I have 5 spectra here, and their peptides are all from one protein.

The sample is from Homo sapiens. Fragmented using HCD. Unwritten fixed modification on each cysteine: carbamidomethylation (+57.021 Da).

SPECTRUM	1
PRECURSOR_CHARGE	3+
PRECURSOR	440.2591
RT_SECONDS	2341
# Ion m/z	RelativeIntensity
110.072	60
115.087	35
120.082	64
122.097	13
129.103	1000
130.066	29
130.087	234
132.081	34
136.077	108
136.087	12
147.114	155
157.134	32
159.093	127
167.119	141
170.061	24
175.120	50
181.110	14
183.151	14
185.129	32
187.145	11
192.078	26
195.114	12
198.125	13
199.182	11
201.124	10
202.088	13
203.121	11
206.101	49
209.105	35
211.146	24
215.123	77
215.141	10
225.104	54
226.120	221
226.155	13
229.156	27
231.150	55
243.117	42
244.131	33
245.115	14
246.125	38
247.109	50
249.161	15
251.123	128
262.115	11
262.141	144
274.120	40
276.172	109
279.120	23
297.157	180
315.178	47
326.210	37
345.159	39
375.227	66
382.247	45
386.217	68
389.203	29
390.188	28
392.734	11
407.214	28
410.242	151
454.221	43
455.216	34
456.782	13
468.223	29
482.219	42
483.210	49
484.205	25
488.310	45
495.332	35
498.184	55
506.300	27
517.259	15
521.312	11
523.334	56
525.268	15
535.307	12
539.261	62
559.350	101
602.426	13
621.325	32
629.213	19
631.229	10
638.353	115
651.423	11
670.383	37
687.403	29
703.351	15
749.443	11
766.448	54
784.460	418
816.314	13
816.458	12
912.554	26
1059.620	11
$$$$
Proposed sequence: KMFKPQALLDK
Posterior probability: 99%
Other contenders: -
Annotated peaks: imm F = 120.08, y1-H2O = 129.10, y1-NH3 = 130.09, y1 = 147.11, b2-NH3 = 243.12, y2-H2O = 244.13, y2-NH3 = 245.12, y2 = 262.14, int. PQA = 297.16, y3 = 375.23, b3-H2O = 389.20, b3-NH3 = 390.19, y7^2 = 392.73, b3 = 407.21, int. PQAL = 410.24, y8^2 = 456.78, y4 = 488.31, y9-H2O^2 = 521.31, b4 = 535.31, y5 = 559.35, int. PQALLD = 638.35, y6-NH3 = 670.38, y6 = 687.40, y7-H2O = 766.45, y7 = 784.46, y8 = 912.55, y9 = 1059.62

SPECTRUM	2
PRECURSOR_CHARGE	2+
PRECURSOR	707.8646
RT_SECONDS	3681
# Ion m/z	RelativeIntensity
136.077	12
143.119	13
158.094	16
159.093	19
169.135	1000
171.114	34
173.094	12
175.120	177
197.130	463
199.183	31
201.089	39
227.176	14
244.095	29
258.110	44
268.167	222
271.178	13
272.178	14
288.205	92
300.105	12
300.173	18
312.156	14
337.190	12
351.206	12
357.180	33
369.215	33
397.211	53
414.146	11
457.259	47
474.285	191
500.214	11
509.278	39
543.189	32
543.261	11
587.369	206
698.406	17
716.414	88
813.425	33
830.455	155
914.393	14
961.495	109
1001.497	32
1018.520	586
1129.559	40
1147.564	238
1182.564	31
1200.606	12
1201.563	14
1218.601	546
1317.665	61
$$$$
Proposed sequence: PVAEGMNEIWLR
Posterior probability: 99%
Other contenders: -
Annotated peaks: int. VA-CO = 143.12, y1-NH3 = 158.09, imm W = 159.09, a2 = 169.14, int. VA = 171.11, int. AE-CO = 173.09, y1 = 175.12, b2 = 197.13, int. AE = 201.09, int. NE = 244.10, int. AEG = 258.11, b3 = 268.17, y2-NH3 = 271.18, int. IW-CO = 272.18, y2 = 288.21, int. IW = 300.17, int. NEI = 357.18, a4 = 369.22, b4 = 397.21, y3-NH3 = 457.26, y3 = 474.29, int. NEIW = 543.26, y4 = 587.37, y5-H2O = 698.41, y5 = 716.41, y6-NH3 = 813.43, y6 = 830.46, y7 = 961.50, y8-NH3 = 1001.50, y8 = 1018.52, y9-H2O = 1129.56, y9 = 1147.56, y10-NH3 = 1201.56, y10 = 1218.60, y11 = 1317.67

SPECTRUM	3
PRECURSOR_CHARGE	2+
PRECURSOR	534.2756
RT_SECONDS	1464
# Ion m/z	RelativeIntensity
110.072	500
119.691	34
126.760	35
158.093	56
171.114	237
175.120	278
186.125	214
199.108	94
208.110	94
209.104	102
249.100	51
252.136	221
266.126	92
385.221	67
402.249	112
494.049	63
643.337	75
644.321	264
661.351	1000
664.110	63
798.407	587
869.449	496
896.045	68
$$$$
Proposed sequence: TPAHQMNLR
Posterior probability: 99%
Other contenders: -
Annotated peaks: imm H = 110.07, y1-NH3 = 158.09, a2 = 171.11, y1 = 175.12, b2 = 199.11, int. AH = 209.10, b3-H2O = 252.14, int. HQ = 266.13, y3-NH3 = 385.22, y3 = 402.25, y5-NH3 = 644.32, y5 = 661.35, y6 = 798.41, y7 = 869.45

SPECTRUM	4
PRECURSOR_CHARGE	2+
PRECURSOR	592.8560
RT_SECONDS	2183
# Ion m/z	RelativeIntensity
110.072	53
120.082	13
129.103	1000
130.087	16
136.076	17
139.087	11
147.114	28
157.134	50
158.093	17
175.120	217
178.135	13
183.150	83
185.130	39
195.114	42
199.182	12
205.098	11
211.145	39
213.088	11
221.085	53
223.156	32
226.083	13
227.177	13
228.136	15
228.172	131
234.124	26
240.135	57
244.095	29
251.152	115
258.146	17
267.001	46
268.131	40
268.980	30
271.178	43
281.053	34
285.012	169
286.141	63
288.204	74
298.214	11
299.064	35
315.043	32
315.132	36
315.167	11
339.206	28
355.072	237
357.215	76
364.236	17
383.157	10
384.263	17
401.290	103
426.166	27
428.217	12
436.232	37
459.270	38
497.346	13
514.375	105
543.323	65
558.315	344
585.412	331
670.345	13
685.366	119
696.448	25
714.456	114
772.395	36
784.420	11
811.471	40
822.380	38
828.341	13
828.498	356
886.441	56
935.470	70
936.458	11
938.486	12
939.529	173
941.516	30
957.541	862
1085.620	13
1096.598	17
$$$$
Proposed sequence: VKENEALLLR
Posterior probability: 99%
Other contenders: -
Annotated peaks: int. AL-CO = 157.13, y1-NH3 = 158.09, y1 = 175.12, int. AL = 185.13, int. LL-CO = 199.18, b2-NH3 = 211.15, int. EN-H2O = 226.08, int. LL = 227.18, b2 = 228.17, int. KE-H2O = 240.14, int. EN = 244.10, int. KE = 258.15, y2-NH3 = 271.18, y2 = 288.20, int. ALL = 298.21, int. NEA = 315.13, b3-H2O = 339.21, b3 = 357.22, y3-NH3 = 384.26, y3 = 401.29, int. NEAL = 428.22, y4-NH3 = 497.35, y4 = 514.38, y9^2 = 543.32, y5 = 585.41, y6-H2O = 696.45, y6 = 714.46, b7 = 784.42, y7-NH3 = 811.47, y7 = 828.50, y8-H2O = 939.53, y8 = 957.54

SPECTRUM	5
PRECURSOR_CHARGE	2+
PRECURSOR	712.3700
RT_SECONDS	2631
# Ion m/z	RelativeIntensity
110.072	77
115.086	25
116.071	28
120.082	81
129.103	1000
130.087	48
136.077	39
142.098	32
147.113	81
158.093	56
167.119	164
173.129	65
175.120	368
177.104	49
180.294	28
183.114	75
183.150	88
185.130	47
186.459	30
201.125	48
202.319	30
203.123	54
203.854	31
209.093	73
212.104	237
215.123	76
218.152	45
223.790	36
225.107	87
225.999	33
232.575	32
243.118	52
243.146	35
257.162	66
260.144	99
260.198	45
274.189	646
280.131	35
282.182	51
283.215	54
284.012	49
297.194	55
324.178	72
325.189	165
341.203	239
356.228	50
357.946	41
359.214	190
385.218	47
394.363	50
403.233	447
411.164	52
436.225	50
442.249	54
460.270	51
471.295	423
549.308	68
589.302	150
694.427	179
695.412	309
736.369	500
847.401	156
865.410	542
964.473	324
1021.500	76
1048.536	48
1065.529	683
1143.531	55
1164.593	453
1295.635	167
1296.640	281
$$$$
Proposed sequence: KMVTVEFADEVR
Posterior probability: 99%
Other contenders: -
Annotated peaks: imm F = 120.08, y1-NH3 = 158.09, int. VT-CO = 173.13, y1 = 175.12, int. VT-H2O = 183.11, int. VT = 201.13, b2-NH3 = 243.12, y2-NH3 = 257.16, b2 = 260.14, y2 = 274.19, b3-H2O = 341.20, b3 = 359.21, y3-H2O = 385.22, y3 = 403.23, b4-H2O = 442.25, y5 = 589.30, y6 = 736.37, y7-H2O = 847.40, y7 = 865.41, y8 = 964.47, b9 = 1021.50, y9 = 1065.53, y10 = 1164.59, y11 = 1295.64

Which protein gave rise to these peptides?
Fermitin family homolog 2 (FERMT2, Q96AC1).

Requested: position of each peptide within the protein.
KMFKPQALLDK (235-245), VKENEALLLR (264-273), TPAHQMNLR (416-424), PVAEGMNEIWLR (446-457), KMVTVEFADEVR (622-633).

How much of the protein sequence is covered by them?
8% coverage, from 54 of 680 residues.